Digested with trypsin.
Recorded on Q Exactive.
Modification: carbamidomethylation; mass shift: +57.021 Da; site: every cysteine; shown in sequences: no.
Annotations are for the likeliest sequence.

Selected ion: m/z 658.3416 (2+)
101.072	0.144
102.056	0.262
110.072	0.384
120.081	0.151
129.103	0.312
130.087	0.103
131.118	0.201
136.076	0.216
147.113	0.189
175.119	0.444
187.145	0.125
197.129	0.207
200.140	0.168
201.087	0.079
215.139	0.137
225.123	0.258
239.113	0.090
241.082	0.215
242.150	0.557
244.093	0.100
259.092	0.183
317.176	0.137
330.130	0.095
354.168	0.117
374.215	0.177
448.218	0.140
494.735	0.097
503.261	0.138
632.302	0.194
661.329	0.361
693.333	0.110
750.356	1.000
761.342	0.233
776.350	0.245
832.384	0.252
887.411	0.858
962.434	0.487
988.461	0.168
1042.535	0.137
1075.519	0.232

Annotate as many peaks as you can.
[(175.119, "y1"), (693.333, "y6"), (750.356, "y7"), (887.411, "y8"), (988.461, "y9"), (494.735, "y9(2+)"), (215.139, "b2"), (197.129, "b2-18"), (187.145, "a2"), (110.072, "imm. H")]

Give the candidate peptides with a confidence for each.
{"LTLTHGSAVCTR": "99%"}